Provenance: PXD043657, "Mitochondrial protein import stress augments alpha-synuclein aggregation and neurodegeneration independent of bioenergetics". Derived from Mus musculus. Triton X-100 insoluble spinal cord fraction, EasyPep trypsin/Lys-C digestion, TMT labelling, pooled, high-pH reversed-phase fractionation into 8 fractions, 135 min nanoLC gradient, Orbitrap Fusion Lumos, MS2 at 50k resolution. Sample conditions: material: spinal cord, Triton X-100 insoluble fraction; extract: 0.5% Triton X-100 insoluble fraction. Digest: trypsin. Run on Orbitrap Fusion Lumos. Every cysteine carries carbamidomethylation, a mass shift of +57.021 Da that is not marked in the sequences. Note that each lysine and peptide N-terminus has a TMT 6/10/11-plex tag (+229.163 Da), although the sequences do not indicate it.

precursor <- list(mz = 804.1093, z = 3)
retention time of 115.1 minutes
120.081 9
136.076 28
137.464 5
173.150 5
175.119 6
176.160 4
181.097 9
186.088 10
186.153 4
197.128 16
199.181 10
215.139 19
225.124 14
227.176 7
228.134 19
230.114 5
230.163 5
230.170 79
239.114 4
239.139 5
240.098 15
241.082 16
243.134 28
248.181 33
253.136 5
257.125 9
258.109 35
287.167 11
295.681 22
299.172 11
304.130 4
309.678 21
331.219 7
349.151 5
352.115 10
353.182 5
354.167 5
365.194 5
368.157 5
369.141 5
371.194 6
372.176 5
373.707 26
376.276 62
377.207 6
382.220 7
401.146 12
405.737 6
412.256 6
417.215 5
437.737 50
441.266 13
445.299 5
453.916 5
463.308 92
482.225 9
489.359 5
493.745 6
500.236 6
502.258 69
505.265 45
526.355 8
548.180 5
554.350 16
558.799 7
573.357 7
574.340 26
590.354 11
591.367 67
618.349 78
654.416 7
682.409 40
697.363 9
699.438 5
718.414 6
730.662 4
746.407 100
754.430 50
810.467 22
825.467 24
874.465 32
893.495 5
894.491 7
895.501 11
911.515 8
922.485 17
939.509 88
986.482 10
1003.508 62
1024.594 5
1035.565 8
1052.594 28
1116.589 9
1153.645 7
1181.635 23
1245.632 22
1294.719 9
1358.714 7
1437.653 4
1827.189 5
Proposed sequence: M[Oxidation]QLQQELELLNAYQSK
Assignment confidence: 0.99
PTMs: oxidation on M1 | Molecular formula: C100[13C]8H178N24[15N]2O33S | Mass error: +3.4 ppm | Bonds covered: 15 of 15 | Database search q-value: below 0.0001 | Taxon: Mus musculus | Observed mass: 2409.306 Da | Residues the ladder does not order: none
Fragment ions: 136.076 = immonium Y, 186.088 = internal-NA, 199.181 = internal-LL-CO, 215.139 = internal-EL-CO, 225.124 = internal-EL-H2O, 227.176 = internal-LL, 228.134 = internal-LN, 230.114 = internal-QE-CO, 230.170 = whole tag, 240.098 = internal-QE-H2O, 243.134 = internal-EL, 257.125 = internal-QQ, 258.109 = internal-QE, 299.172 = internal-LNA, 349.151 = internal-NAY, 353.182 = internal-QEL-H2O, 354.167 = internal-ELE-H2O, 371.194 = internal-QEL, 372.176 = internal-ELE, 376.276 = y1, 377.207 = b1, 412.256 = internal-LLNA, 441.266 = b2-CH4SO, 445.299 = y2-H2O, 463.308 = y2, 500.236 = internal-QELE, 505.265 = b2, 554.350 = b3-CH4SO, 573.357 = y3-H2O, 574.340 = y3-NH3, 590.354 = a3, 591.367 = y3, 618.349 = b3, 682.409 = b4-CH4SO, 718.414 = a4, 746.407 = b4, 754.430 = y4, 810.467 = b5-CH4SO, 825.467 = y5, 874.465 = b5, 922.485 = y6-NH3, 939.509 = y6, 986.482 = b6-NH3, 1003.508 = b6, 1035.565 = y7-NH3, 1052.594 = y7, 1116.589 = b7, 1181.635 = b8-CH4SO, 1245.632 = b8, 1294.719 = y9, 1358.714 = b9